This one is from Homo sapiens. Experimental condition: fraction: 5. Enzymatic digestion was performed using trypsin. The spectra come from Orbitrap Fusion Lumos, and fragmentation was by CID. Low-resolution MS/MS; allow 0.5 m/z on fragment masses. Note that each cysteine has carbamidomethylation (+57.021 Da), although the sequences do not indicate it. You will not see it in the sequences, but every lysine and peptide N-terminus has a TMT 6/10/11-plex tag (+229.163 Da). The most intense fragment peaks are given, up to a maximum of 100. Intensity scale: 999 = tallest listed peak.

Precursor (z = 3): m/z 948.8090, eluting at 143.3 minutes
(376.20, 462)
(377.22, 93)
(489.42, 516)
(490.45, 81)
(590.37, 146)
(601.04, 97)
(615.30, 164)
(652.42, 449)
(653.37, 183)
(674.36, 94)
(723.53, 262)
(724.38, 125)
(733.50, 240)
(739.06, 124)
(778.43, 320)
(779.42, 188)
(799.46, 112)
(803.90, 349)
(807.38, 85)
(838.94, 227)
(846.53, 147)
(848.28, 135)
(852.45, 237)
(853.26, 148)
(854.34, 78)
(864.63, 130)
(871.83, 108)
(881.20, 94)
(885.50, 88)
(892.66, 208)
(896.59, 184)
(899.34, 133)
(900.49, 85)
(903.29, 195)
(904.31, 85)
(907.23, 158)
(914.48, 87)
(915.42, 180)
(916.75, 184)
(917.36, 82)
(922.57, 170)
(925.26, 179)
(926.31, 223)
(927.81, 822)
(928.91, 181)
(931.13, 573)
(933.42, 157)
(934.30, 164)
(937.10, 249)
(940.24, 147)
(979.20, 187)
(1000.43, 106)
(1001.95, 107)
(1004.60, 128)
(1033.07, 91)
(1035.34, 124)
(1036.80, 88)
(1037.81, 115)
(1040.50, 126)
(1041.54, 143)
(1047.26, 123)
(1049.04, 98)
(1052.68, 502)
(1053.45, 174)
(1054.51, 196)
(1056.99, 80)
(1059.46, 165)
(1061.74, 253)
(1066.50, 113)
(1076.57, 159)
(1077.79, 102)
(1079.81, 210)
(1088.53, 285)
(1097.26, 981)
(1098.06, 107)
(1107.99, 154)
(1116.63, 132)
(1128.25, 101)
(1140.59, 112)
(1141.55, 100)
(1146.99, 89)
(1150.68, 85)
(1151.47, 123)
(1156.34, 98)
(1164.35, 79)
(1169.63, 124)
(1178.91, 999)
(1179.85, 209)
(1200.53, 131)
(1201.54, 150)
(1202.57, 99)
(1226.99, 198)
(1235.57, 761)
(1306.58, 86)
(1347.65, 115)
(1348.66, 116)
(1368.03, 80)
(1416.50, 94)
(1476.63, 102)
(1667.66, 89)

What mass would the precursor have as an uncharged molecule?
Mass (neutral) 2843.405 Da, computed as (m/z − 1.00728) × 3.

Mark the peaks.
376.20 [y1 +K], 489.42 [y2 +L], 652.42 [y3 +Y], 723.53 [y4 +A], 852.45 [y5 +E], 1040.50 [y7 +ST], 896.59 [y13 2+], 615.30 [b4], 778.43 [b5 +Y], 1200.53 [b8 +FQF], 1347.65 [b9 +F], 1476.63 [b10 +E], 739.06 [b10 2+], 838.94 [b12 2+ +EA], 1061.74 [b16 2+], 1097.26 [b17 2+ +A], 1178.91 [b18 2+ +Y], 1235.57 [b19 2+ +L], 1052.68 [b16-H2O 2+], 377.22 [y1 M+1], 490.45 [y2 M+1], 653.37 [y3 M+1], 724.38 [y4 M+1], 779.42 [b5 M+1], 853.26 [y5 M+1], 1348.66 [b9 M+1]

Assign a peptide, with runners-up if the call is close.
ENAAYFQFFEEAQSTEAYLK
Match confidence: 99%